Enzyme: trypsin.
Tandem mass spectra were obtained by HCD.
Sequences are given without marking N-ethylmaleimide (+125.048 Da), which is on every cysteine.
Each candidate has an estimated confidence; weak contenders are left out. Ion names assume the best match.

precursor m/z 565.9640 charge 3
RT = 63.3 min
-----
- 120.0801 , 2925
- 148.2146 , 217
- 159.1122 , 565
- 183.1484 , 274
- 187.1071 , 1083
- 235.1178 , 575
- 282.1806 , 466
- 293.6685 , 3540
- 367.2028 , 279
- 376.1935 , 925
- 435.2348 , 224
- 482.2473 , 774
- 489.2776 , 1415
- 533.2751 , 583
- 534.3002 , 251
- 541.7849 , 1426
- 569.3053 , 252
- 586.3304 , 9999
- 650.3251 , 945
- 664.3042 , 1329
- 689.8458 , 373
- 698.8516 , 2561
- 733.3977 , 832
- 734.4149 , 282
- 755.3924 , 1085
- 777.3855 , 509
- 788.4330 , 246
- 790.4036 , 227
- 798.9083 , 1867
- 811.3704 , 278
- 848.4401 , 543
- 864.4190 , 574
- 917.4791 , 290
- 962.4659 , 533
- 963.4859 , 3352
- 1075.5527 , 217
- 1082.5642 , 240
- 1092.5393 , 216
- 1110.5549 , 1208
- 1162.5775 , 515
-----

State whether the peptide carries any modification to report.
No.

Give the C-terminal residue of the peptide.
It is arginine (R).

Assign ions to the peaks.
376.1935,y3
489.2776,y4
586.3304,y5
293.6685,y5^2
733.3977,y6
367.2028,y6^2
962.4659,y8
1075.5527,y9
1162.5775,y10
650.3251,y11^2
698.8516,y12^2
755.3924,y13^2
798.9083,y14^2
187.1071,b2
534.3002,b5
734.4149,b7
963.4859,b9
482.2473,b9^2
1110.5549,b10
569.3053,y5-17
689.8458,y12-18^2
282.1806,b3-18
1092.5393,b10-18
159.1122,a2
1082.5642,a10
848.4401,parent^2
235.1178,int. PH
435.2348,int. SLPH
664.3042,int. PHSIND
120.0801,imm(F)

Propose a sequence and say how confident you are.
VSLPHSINDFPLNSR
P(correct): 99%